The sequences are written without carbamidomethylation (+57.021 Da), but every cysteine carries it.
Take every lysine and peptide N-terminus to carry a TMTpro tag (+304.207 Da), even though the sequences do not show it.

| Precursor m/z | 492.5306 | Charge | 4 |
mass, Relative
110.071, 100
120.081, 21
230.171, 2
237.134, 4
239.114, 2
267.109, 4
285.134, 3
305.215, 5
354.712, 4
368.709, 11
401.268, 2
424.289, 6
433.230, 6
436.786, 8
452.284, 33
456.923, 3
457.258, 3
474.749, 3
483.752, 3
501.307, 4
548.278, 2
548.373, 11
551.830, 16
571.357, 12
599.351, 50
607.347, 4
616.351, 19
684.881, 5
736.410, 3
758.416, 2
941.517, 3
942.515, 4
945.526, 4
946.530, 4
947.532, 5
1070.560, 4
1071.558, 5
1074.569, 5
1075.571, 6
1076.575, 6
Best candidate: FFHETEAPRPK (very high, 99%)
Modifications: only the fixed ones
Calculated monoisotopic mass: 1966.0922 Da
Error: +0.6 ppm
Share of listed intensity explained: 86%
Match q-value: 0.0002
Precursor neutral mass: 1966.093 Da
Interpreted peaks: 548.373 = y2 | 401.268 = y4^2 | 436.786 = y5^2 | 501.307 = y6^2 | 551.830 = y7^2 | 616.351 = y8^2 | 684.881 = y9^2 | 456.923 = y9^3 | 758.416 = y10^2 | 452.284 = b1 | 599.351 = b2 | 736.410 = b3 | 368.709 = b3^2 | 433.230 = b4^2 | 483.752 = b5^2 | 548.278 = b6^2 | 607.347 = y8-H2O^2 | 474.749 = b5-H2O^2 | 424.289 = a1 | 571.357 = a2 | 239.114 = internal-HE-CO | 267.109 = internal-HE | 285.134 = internal-FH | 110.071 = imm. H | 120.081 = imm. F | 305.215 = tag ion | 457.258 = y9^3 iso1

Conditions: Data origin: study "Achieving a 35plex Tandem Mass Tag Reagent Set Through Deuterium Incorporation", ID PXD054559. Organism(s): Homo sapiens. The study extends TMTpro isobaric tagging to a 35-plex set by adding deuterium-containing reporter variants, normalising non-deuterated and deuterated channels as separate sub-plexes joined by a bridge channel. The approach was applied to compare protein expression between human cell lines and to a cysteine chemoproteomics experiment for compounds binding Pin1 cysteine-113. Protease for the digest: trypsin. These are HCD spectra.